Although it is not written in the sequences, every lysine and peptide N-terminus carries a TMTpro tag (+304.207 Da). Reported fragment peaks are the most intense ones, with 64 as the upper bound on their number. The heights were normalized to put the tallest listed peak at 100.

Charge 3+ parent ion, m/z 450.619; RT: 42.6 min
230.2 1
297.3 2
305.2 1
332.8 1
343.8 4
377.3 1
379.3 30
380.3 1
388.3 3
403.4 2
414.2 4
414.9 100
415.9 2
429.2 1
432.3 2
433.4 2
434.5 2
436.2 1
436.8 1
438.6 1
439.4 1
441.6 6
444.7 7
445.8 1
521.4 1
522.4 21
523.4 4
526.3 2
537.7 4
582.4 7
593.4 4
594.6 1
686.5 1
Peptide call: AAPAAAAAK (very likely)
Modified residues: only the fixed ones | Calculated monoisotopic mass: 1348.8324 Da | Explained intensity: 74% | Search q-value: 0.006 | Protein: Large ribosomal subunit protein eL22 (RpL22, P50887) | Species: Drosophila melanogaster | Order taken from the database: A1-A5, A8-K9
Assignments:
mz,ion
522.4,y2
593.4,y3
343.8,b5++
379.3,b6++
414.9,b7++
433.4,y1-H2O
523.4,y2 isotope
594.6,y3 isotope

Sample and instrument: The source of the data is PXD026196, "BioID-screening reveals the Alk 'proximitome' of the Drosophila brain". Species of origin: Drosophila melanogaster. Sample conditions: material: larval brain; extract: streptavidin pull-down of biotinylated proteins. Proteins were digested with trypsin. The measurements used Orbitrap Fusion Lumos as the mass spectrometer and CID for fragmentation. Fragment tolerance: 0.5 m/z.